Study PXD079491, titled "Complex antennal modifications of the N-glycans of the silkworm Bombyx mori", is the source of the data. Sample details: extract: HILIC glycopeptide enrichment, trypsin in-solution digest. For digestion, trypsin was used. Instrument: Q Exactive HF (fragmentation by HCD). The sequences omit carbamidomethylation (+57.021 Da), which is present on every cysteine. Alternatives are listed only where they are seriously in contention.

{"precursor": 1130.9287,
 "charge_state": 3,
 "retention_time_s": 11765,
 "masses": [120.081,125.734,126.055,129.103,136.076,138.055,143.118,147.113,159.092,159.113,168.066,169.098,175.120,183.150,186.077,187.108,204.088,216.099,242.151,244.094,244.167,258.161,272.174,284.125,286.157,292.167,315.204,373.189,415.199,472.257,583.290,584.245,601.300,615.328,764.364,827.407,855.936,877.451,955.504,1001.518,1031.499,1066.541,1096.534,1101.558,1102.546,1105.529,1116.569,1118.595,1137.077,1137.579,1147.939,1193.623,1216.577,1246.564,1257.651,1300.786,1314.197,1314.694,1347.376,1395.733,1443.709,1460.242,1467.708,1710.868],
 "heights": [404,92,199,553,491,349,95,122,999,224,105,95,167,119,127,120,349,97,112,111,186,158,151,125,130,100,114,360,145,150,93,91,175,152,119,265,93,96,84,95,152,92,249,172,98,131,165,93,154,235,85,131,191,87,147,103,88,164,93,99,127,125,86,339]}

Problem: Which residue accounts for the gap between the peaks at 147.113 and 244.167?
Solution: They sit 97.054 apart, and that matches proline (P) (residue mass 97.053).

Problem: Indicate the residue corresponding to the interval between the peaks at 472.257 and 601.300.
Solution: The separation is 129.043, consistent with glutamate (E) at residue mass 129.043.

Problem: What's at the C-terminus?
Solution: Lysine, written K.

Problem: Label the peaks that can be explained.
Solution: {"y1": 147.113, "y2": 244.167, "y3": 315.204, "y5": 615.328, "y7": 827.407, "y9": 1031.499, "y11": 1216.577, "y13": 1443.709, "y16": 1710.868, "y16++": 855.936, "y18++": 1001.518, "y20++": 1101.558, "y21++": 1137.077, "y22++": 1193.623, "y23++": 1257.651, "y24++": 1314.197, "y25++": 1395.733, "y26++": 1460.242, "b2": 187.108, "b3": 373.189, "b4": 472.257, "b5": 601.300, "b6": 764.364, "b7": 877.451, "b9": 1118.595, "y1-H2O": 129.103, "b2-H2O": 169.098, "b5-H2O": 583.290, "a2": 159.113, "internal IQ": 242.151, "internal VW-CO": 258.161, "internal VW": 286.157, "internal YK": 292.167, "internal WVE": 415.199, "internal PDYHA": 584.245, "Imm-F": 120.081, "Imm-Y": 136.076, "Imm-W": 159.092, "y21++ iso1": 1137.579, "y24++ iso1": 1314.694}

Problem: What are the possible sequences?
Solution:
1) SVWVEYIQLAAEYKPAVNLGQGFPDYHAPK - 0.99

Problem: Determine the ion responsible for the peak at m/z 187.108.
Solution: The peak at m/z 187.108 is assigned to b2, which represents the first 2 residues (SV), charge 1+.

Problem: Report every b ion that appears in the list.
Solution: b2, b3, b4, b5, b6, b7 and b9.

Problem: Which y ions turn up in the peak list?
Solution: y1, y2, y3, y5, y7, y9, y11, y13, y16, y18, y20, y21, y22, y23, y24, y25 and y26.